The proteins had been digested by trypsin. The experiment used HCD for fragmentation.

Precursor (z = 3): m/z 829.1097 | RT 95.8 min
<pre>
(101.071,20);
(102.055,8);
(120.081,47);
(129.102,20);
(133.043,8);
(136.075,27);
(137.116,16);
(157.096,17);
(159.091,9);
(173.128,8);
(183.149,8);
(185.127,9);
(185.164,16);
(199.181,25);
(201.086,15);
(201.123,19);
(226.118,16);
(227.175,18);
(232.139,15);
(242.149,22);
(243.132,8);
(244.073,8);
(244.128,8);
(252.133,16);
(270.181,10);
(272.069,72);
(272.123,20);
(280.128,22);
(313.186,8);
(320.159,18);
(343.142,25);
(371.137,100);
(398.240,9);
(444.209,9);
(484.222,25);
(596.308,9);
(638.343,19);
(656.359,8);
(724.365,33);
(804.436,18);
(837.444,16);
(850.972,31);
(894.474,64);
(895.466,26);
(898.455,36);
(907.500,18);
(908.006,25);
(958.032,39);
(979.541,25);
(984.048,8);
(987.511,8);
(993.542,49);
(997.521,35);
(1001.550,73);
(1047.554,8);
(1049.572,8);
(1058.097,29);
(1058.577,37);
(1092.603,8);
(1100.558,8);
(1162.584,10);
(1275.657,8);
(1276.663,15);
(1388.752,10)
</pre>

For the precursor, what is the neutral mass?
Computed: 2484.307 Da. Method: (m/z − 1.00728) × 3.

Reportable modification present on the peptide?
Yes, it has cyclisation to pyroglutamate on the N-terminus, carbamidomethylation on C2 and carbamidomethylation on C16.

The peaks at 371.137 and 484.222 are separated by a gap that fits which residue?
The match is leucine or isoleucine (L/I): gap 113.085, residue mass 113.084.

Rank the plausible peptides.
* [Gln->pyro-Glu]-QC[Carbamidomethyl]VLSTLAQLLLDKDC[Carbamidomethyl]TVLVGR (secure)

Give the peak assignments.
101.071,immonium Q
133.043,immonium C(cam)
232.139,y2
244.073,a2
270.181,int LVG
272.069,b2
313.186,int LAQ
343.142,a3
371.137,b3
484.222,b4
638.343,y11++
804.436,y7
850.972,y15++
907.500,y16++
908.006,y16++ 13C
958.032,y17++
1001.550,y18++
1047.554,y9
1049.572,y19-NH3++
1058.097,y19++
1162.584,y10
1275.657,y11
1388.752,y12

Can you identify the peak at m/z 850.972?
The ion at m/z 850.972 is y15++, corresponding to the last 15 residues (AQLLLDKDCTVLVGR), charge 2+.

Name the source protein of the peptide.
Midasin (MDN1, Q9NU22), residues 42 to 63.

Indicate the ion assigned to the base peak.
The peak at m/z 371.137 is the ion b3, which here means the first 3 residues (QCV), charge 1+.

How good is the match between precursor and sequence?
The deviation from the calculated m/z of 829.1099 is -0.3 ppm.